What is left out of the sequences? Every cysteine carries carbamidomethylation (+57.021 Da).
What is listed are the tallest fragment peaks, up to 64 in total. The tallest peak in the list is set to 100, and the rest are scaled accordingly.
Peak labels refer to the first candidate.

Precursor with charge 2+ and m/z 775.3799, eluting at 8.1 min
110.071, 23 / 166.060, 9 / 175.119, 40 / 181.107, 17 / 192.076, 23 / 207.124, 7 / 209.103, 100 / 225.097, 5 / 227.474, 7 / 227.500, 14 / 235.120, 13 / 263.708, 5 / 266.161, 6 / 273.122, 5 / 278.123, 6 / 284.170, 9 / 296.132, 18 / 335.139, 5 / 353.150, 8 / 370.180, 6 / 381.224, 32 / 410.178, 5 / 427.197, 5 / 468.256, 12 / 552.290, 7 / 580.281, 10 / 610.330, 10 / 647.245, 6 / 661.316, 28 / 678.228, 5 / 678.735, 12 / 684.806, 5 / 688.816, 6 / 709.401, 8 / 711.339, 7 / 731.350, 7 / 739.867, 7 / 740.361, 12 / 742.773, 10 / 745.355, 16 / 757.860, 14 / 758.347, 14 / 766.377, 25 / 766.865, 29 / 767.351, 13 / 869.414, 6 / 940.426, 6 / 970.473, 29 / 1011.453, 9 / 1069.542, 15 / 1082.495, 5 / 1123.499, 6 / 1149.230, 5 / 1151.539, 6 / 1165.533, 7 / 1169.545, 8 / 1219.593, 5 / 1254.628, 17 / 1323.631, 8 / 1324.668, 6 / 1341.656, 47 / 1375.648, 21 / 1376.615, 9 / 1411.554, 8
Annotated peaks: 284.17 (y2), 381.22 (y3), 468.26 (y4), 610.33 (y6), 709.40 (y7), 869.41 (y8), 970.47 (y9), 1069.54 (y10), 1254.63 (y12), 1341.66 (y13), 739.87 (y14^2), 209.10 (b2), 296.13 (b3), 353.15 (b4), 580.28 (b6), 940.43 (b9), 1011.45 (b10), 1082.50 (b11), 1169.55 (b12), 266.16 (y2-18), 1323.63 (y13-18), 731.35 (y14-17^2), 278.12 (b3-18), 1151.54 (b12-18), 181.11 (a2), 552.29 (a6), 766.38 (precursor-18^2), 766.87 (precursor-17^2), 207.12 (PH-28 internal), 225.10 (HS internal), 235.12 (PH internal), 410.18 (HSGQ internal), 110.07 (H immonium)
Candidates:
#1 AHSGQVTCVAASPHK, probability 99%
Modifications: only the fixed ones; Bonds covered: 13 of 14; Protein match: Methylosome protein WDR77 (WDR77, Q5E9I7); Protein positions: 165-179; Protein's organism: Bos taurus; Stretches of unproven order: H14-K15

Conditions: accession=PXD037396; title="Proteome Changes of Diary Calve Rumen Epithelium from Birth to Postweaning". The sample was sourced from Bos taurus. Recorded for this sample: strain: Holstein; material: rumen epithelium. The protease used was trypsin. Setup: Q Exactive HF, HCD.